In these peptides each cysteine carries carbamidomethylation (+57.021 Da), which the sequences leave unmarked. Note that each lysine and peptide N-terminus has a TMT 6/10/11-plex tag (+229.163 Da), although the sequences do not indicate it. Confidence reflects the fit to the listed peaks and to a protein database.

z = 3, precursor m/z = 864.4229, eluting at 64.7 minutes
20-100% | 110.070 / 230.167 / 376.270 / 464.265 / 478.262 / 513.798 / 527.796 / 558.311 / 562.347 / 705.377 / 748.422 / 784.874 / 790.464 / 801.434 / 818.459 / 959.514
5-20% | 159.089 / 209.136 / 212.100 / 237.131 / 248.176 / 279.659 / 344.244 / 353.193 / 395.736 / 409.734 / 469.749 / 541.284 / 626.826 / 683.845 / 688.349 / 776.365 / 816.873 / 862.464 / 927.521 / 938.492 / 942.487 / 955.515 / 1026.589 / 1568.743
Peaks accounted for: y1 = 376.27, y2 = 562.35, y3 = 748.42, y4 = 862.46, y5 = 959.51, b3 = 558.31, b3²⁺ = 279.66, b4 = 705.38, b4²⁺ = 353.19, b5 = 818.46, b5²⁺ = 409.73, b6 = 955.52, b6²⁺ = 478.26, b7²⁺ = 527.80, b12²⁺ = 816.87, y5-NH3 = 942.49, b3-NH3 = 541.28, b4-NH3 = 688.35, b5-NH3 = 801.43, b6-NH3 = 938.49, b6-NH3²⁺ = 469.75, b12-CH4SO = 1568.74, a5 = 790.46, a6 = 927.52, int. HV-CO = 209.14, int. PN = 212.10, int. HV = 237.13, Imm-H = 110.07, Imm-W = 159.09, tag ion = 230.17
Rank 1: RGDFIHVM(ox)DNSDPNWWK
Confidence: firm, 99%
Intensity explained: 83% | Source protein: Growth factor receptor-bound protein 2 (Grb2, Q60631) | Measured neutral mass: 2590.247 Da | Residues whose order the peaks leave open: R1-D3, M8-D12

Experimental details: Derived from Mus musculus. Conditions of this sample: run type: fraction series; material: striatum; mixed conditions: vehicle + L-dopa and sitagliptin + L-dopa; fraction: fraction 01. Proteins were cut into peptides with trypsin. Peptides were fragmented with HCD and the spectra were recorded on Orbitrap Exploris 240.